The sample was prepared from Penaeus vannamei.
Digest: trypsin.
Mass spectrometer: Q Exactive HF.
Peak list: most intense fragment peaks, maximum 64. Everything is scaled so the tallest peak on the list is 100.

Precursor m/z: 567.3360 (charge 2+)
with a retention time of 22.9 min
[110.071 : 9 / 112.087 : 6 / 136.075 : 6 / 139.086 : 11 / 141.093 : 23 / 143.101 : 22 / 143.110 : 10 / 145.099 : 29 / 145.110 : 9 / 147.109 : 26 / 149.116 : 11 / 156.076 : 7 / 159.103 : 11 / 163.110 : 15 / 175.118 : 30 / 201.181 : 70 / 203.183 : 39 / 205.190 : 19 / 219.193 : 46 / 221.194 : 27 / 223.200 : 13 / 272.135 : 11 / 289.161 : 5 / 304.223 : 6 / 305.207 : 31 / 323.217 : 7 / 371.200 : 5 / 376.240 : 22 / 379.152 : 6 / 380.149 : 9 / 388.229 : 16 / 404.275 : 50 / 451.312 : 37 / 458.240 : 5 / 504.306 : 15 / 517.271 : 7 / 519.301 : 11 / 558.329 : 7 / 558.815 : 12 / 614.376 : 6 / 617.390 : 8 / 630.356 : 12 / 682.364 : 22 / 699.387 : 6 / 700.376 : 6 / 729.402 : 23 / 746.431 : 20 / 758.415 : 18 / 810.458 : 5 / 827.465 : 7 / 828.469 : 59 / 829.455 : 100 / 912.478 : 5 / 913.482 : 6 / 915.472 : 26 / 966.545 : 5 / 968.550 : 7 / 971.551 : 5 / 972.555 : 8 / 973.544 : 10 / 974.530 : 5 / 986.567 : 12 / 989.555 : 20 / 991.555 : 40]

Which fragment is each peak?
175.118  y1
289.161  y2
388.229  y3
517.271  y4
630.356  y5
758.415  y6
504.306  b2
617.390  b3
746.431  b4
272.135  y2-NH3
371.200  y3-NH3
729.402  b4-NH3
828.469  b5-NH3
558.329  precursor-H2O++
558.815  precursor-NH3++
112.087  imm R-NH3

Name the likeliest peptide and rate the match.
[iTRAQ8plex]-AQLEVNR
Confidence in the match: 0.99